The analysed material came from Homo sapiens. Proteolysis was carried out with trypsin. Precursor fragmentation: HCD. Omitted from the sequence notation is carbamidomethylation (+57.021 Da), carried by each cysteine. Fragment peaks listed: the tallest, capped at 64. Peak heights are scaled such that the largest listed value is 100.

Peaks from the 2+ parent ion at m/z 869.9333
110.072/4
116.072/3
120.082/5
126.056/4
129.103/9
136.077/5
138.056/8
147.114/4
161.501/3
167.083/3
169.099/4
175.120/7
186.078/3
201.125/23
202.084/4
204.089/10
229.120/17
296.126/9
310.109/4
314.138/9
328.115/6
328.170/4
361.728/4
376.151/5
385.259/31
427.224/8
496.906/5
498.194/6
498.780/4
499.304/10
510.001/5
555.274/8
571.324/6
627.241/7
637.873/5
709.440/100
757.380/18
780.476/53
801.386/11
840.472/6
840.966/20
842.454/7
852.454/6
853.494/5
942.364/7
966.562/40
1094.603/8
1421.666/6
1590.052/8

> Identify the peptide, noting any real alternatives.
EESANNQWAPLNPIR
Probability: 0.99

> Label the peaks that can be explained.
m/z 175.120: y_1
m/z 385.259: y_3
m/z 499.304: y_4
m/z 709.440: y_6
m/z 780.476: y_7
m/z 966.562: y_8
m/z 1094.603: y_9
m/z 328.115: b_3-H2O
m/z 627.241: b_6-H2O
m/z 942.364: b_8-NH3
m/z 169.099: internal AP

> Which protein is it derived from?
Protein jagged-2 (JAG2, Q9Y219), residues 1121 to 1135.

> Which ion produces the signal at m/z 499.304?
The peak at m/z 499.304 is y_4: the last 4 residues (NPIR), charge 1+.

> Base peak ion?
The signal at m/z 709.440 is annotated y_6: the last 6 residues (PLNPIR), charge 1+.